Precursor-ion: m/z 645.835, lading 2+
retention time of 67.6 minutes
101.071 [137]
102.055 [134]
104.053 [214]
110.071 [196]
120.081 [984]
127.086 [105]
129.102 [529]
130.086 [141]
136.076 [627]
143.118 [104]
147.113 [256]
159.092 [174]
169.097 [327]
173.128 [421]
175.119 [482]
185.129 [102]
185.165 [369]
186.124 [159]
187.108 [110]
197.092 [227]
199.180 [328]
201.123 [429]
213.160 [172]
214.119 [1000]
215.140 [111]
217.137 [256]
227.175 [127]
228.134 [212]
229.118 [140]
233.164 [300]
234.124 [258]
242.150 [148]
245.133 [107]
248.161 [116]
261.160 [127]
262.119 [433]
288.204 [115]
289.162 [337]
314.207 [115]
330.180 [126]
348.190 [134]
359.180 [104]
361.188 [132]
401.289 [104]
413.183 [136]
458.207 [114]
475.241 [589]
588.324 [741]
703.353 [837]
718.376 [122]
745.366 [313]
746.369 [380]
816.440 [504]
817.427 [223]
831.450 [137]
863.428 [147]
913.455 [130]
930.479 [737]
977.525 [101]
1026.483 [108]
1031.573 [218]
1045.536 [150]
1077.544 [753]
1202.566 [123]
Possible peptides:
* VNFNLDIWNR	secure, 99%
PTMs: none
Formula: C59H87N17O16
Share of listed intensity explained: 45%
Backbone bonds with an ion: 6 of 9
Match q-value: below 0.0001
Neutral mass: 1289.655 Da
Interpreted peaks:
175.12 → y1
289.16 → y2
475.24 → y3
930.48 → y7
1077.54 → y8
214.12 → b2
361.19 → b3
588.32 → b5
913.46 → y7-NH3
197.09 → b2-NH3
458.21 → b4-NH3
186.12 → a2
201.12 → internal LD-CO
228.13 → internal NL
229.12 → internal LD
234.12 → internal NF-CO
262.12 → internal NF
120.08 → imm(F)
159.09 → imm(W)

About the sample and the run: The sample analysed here came from Maribacter sp. MAR_2009_72. The peptides result from digestion with trypsin. Note that the data were acquired on Q Exactive HF with HCD fragmentation.